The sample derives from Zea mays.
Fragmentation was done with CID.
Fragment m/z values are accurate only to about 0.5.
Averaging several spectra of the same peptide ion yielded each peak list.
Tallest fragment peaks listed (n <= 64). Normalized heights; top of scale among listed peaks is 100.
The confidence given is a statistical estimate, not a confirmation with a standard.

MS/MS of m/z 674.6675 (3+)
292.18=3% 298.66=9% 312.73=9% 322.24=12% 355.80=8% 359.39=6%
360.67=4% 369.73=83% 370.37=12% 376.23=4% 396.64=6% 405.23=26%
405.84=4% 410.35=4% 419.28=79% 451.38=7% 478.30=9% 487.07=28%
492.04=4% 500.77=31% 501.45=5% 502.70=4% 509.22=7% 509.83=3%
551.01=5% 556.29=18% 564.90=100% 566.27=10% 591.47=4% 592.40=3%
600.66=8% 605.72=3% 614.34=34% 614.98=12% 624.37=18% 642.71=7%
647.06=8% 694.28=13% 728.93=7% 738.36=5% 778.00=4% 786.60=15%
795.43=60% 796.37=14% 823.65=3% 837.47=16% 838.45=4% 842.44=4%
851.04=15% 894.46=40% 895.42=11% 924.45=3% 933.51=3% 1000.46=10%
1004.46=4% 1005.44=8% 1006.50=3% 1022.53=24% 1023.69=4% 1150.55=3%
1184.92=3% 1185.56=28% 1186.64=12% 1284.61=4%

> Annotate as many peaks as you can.
mz,ion
564.90,b7^2+
369.73,b4^2+
419.28,b5^2+
795.43,y6
894.46,y7
614.34,b8^2+
500.77,b6^2+
1185.56,y9
1022.53,y8
624.37,b3
837.47,b5
851.04,b12^2+
786.60,b11^2+
796.37,y6 isotope
694.28,y5
1186.64,y9 isotope
322.24,y2
895.42,y7 isotope
566.27,y4
1000.46,b6
312.73,b3^2+
1005.44,y8-NH3
451.38,y3
728.93,b10^2+
738.36,b4
1004.46,y8-H2O
838.45,b5 isotope
1284.61,y10
1023.69,y8 isotope
1006.50,y8-NH3 isotope
924.45,b13^2+

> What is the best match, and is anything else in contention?
(tmt)-EQHNVYQVTQDEFR
Estimated confidence: very strong, 99%
Alternatives: none in contention